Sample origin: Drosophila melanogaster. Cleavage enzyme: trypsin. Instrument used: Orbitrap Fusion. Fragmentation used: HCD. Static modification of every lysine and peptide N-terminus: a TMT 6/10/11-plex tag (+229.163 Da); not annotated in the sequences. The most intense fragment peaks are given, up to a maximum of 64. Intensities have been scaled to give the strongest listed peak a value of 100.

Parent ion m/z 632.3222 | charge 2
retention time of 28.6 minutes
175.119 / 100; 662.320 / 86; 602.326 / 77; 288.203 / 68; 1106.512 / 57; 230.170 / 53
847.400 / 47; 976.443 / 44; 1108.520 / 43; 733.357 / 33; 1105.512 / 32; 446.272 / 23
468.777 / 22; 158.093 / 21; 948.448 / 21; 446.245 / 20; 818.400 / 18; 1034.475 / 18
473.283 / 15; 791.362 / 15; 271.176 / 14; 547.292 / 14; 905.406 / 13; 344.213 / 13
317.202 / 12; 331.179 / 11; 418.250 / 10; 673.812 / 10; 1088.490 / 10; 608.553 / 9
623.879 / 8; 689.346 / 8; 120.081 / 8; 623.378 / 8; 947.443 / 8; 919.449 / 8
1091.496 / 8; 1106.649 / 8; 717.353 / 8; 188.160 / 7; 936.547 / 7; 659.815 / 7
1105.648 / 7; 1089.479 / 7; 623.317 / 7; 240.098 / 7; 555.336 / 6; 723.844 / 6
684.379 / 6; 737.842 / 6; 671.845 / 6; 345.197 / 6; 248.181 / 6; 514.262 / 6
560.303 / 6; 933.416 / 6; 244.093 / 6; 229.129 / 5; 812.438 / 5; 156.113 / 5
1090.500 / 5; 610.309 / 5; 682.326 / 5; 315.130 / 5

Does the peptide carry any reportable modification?
None to report.

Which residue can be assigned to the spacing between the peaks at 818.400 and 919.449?
The gap is 101.049, which matches threonine (T), residue mass 101.048.

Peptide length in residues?
Residue count: 9.

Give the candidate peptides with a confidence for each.
DTTEDNLAR
Certainty: 85%
Not ruled out: DTTDENLAR, probability 10%
Two adjacent residues could be the other way round.

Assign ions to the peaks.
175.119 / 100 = y_1; 662.320 / 86 = none; 602.326 / 77 = none; 288.203 / 68 = none; 1106.512 / 57 = none; 230.170 / 53 = intact tag
847.400 / 47 = none; 976.443 / 44 = none; 1108.520 / 43 = none; 733.357 / 33 = none; 1105.512 / 32 = none; 446.272 / 23 = none
468.777 / 22 = none; 158.093 / 21 = y_1-NH3; 948.448 / 21 = none; 446.245 / 20 = b_2; 818.400 / 18 = y_7; 1034.475 / 18 = none
473.283 / 15 = y_4; 791.362 / 15 = b_5; 271.176 / 14 = none; 547.292 / 14 = b_3; 905.406 / 13 = b_6; 344.213 / 13 = none
317.202 / 12 = a_1; 331.179 / 11 = none; 418.250 / 10 = a_2; 673.812 / 10 = none; 1088.490 / 10 = none; 608.553 / 9 = none
623.879 / 8 = none; 689.346 / 8 = none; 120.081 / 8 = none; 623.378 / 8 = none; 947.443 / 8 = none; 919.449 / 8 = y_8
1091.496 / 8 = none; 1106.649 / 8 = none; 717.353 / 8 = y_6; 188.160 / 7 = none; 936.547 / 7 = none; 659.815 / 7 = none
1105.648 / 7 = none; 1089.479 / 7 = none; 623.317 / 7 = precursor-H2O++; 240.098 / 7 = none; 555.336 / 6 = none; 723.844 / 6 = none
684.379 / 6 = none; 737.842 / 6 = none; 671.845 / 6 = none; 345.197 / 6 = b_1; 248.181 / 6 = none; 514.262 / 6 = none
560.303 / 6 = none; 933.416 / 6 = none; 244.093 / 6 = none; 229.129 / 5 = y_2-NH3; 812.438 / 5 = none; 156.113 / 5 = none
1090.500 / 5 = none; 610.309 / 5 = none; 682.326 / 5 = none; 315.130 / 5 = none

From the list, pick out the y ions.
y1, y4, y6, y7 and y8.

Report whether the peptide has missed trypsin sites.
No missed sites.